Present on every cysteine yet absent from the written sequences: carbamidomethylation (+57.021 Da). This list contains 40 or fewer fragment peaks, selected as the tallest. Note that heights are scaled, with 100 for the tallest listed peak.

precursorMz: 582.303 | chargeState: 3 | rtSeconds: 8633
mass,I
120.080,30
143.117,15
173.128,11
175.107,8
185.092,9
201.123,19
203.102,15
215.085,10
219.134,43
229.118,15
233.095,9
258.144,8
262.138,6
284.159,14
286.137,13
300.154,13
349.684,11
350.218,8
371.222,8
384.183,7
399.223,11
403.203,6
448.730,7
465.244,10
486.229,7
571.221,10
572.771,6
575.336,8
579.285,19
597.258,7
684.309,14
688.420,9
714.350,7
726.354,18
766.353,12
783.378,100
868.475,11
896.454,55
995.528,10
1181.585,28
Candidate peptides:
1. VIHDNFGIVEGLMTTV (0.99)
Modifications: none; Elemental formula: C78H125N19O24S; Calculated mass: 1743.8866 Da; Matched intensity: 74%; Bond coverage: 9 of 15; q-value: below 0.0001; From protein: Glyceraldehyde-3-phosphate dehydrogenase (GAPDH, P04406); Protein's organism: Homo sapiens; Observed mass: 1743.887 Da; Peptide ends: one end was not made by the enzyme; Residues whose order the peaks leave open: V1-H3, E10-G11, L12-T14, T15-V16
Marked peaks:
  120.08 imm F
  175.11 int. TT-CO
  185.09 int. TT-H2O
  201.12 y2-H2O
  203.10 int. TT
  215.09 int. MT-H2O
  219.13 y2
  229.12 int. VE
  233.10 int. MT
  286.14 int. VEG
  300.15 int. EGL
  350.22 b3
  399.22 int. GIVE
  448.73 b8^2
  465.24 b4
  579.29 b5
  726.35 b6
  766.35 b7-NH3
  783.38 b7
  896.45 b8
  995.53 b9
  1181.59 b11

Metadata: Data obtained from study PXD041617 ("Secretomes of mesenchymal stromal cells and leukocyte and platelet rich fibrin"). Species of origin: Homo sapiens. Sample details: material: L-PRF conditioned medium; extract: conditioned medium, 3 kDa ultrafiltration. Peptides were generated by digestion with trypsin. Acquired on LTQ Orbitrap Elite with HCD.